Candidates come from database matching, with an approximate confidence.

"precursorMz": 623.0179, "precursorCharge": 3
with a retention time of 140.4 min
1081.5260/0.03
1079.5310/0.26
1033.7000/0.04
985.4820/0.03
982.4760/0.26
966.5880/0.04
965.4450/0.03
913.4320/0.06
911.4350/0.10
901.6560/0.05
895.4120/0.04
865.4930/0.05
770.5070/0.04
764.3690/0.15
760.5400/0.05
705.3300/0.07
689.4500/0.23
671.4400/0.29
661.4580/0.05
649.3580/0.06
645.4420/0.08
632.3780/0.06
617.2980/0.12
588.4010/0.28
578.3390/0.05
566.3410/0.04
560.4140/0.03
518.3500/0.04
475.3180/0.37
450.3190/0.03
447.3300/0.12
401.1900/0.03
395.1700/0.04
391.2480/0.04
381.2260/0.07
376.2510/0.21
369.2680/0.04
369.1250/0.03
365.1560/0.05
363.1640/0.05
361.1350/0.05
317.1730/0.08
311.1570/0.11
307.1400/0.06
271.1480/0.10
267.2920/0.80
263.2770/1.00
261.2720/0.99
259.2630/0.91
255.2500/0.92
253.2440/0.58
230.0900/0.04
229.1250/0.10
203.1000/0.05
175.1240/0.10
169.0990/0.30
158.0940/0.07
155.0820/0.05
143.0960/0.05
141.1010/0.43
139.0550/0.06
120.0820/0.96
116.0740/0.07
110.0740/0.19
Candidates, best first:
  (tmtpro)-AVITVPAFFNQAER, probability 0.99
PTMs: a TMTpro tag on the N-terminus | Formula: C80[13C]7H136N20[15N]2O23 | Calculated monoisotopic mass: 1866.0324 Da | Mass error: -0.3 ppm | Matched intensity: 31% | Bond coverage: 9 of 13 | Residues the ladder does not order: N10-R14
Assignments:
1081.5260/0.03 none
1079.5310/0.26 y9
1033.7000/0.04 none
985.4820/0.03 none
982.4760/0.26 y8
966.5880/0.04 none
965.4450/0.03 y8-NH3
913.4320/0.06 none
911.4350/0.10 y7
901.6560/0.05 none
895.4120/0.04 none
865.4930/0.05 none
770.5070/0.04 b5-H2O
764.3690/0.15 y6
760.5400/0.05 none
705.3300/0.07 int. PAFFNQ
689.4500/0.23 b4
671.4400/0.29 b4-H2O
661.4580/0.05 a4
649.3580/0.06 none
645.4420/0.08 none
632.3780/0.06 none
617.2980/0.12 y5
588.4010/0.28 b3
578.3390/0.05 none
566.3410/0.04 none
560.4140/0.03 a3
518.3500/0.04 none
475.3180/0.37 b2
450.3190/0.03 none
447.3300/0.12 a2
401.1900/0.03 none
395.1700/0.04 none
391.2480/0.04 none
381.2260/0.07 none
376.2510/0.21 b1
369.2680/0.04 none
369.1250/0.03 none
365.1560/0.05 none
363.1640/0.05 none
361.1350/0.05 none
317.1730/0.08 none
311.1570/0.11 none
307.1400/0.06 none
271.1480/0.10 none
267.2920/0.80 none
263.2770/1.00 none
261.2720/0.99 none
259.2630/0.91 none
255.2500/0.92 none
253.2440/0.58 none
230.0900/0.04 none
229.1250/0.10 none
203.1000/0.05 none
175.1240/0.10 none
169.0990/0.30 none
158.0940/0.07 y1-NH3
155.0820/0.05 none
143.0960/0.05 none
141.1010/0.43 none
139.0550/0.06 none
120.0820/0.96 imm F
116.0740/0.07 none
110.0740/0.19 none

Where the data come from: The origin of the sample is Cricetulus griseus. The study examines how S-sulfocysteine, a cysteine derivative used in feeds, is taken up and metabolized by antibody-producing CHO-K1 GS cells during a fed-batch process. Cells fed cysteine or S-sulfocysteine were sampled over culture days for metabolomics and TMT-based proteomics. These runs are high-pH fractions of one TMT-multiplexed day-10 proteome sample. Proteolysis: trypsin. The peptides were measured on timsTOF Pro.